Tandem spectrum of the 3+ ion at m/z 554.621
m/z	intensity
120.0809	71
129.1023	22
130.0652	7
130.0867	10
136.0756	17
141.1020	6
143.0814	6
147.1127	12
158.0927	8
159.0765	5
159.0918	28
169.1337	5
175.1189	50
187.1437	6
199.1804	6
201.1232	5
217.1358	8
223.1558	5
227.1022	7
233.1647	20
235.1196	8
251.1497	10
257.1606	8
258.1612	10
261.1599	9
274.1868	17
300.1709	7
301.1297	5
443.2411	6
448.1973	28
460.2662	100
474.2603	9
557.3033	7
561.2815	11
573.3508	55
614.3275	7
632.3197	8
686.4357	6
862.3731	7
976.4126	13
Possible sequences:
  FYHLADDNLIWVR, probability 99%
Modifications: none
Molecular formula: C79H112N20O20
Matched intensity: 73%
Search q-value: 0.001
From protein: F-box only protein 15 (Fbxo15, Q9QZN0)
Protein positions: 28-40
Neutral mass: 1660.841 Da
Stretches of unproven order: F1-H3
Matched peaks:
120.0809	71	F immonium
129.1023	22	unassigned
130.0652	7	unassigned
130.0867	10	unassigned
136.0756	17	Y immonium
141.1020	6	unassigned
143.0814	6	unassigned
147.1127	12	unassigned
158.0927	8	y1-NH3+
159.0765	5	unassigned
159.0918	28	W immonium
169.1337	5	unassigned
175.1189	50	y1+
187.1437	6	unassigned
199.1804	6	unassigned
201.1232	5	unassigned
217.1358	8	unassigned
223.1558	5	HL-CO internal
227.1022	7	unassigned
233.1647	20	unassigned
235.1196	8	unassigned
251.1497	10	HL internal
257.1606	8	y2-NH3+
258.1612	10	unassigned
261.1599	9	unassigned
274.1868	17	y2+
300.1709	7	IW internal
301.1297	5	YH internal
443.2411	6	y3-NH3+
448.1973	28	b3+
460.2662	100	y3+
474.2603	9	unassigned
557.3033	7	unassigned
561.2815	11	b4+
573.3508	55	y4+
614.3275	7	unassigned
632.3197	8	b5+
686.4357	6	y5+
862.3731	7	b7+
976.4126	13	b8+

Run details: Organism(s): Mus musculus. Anti-HA magnetic bead immunoprecipitation from cell lysates, SDS elution, SDS-PAGE, digestion and labelling; EASY-nLC 1200 coupled to Q Exactive HF-X; searched with Proteome Discoverer 2.2. Sample details: strain: E14 embryonic stem cells; material: cells; treatment: bait: 3HA-Ssrp1; extract: anti-HA immunoprecipitation. Enzyme: trypsin. The technique used to fragment the peptides was HCD.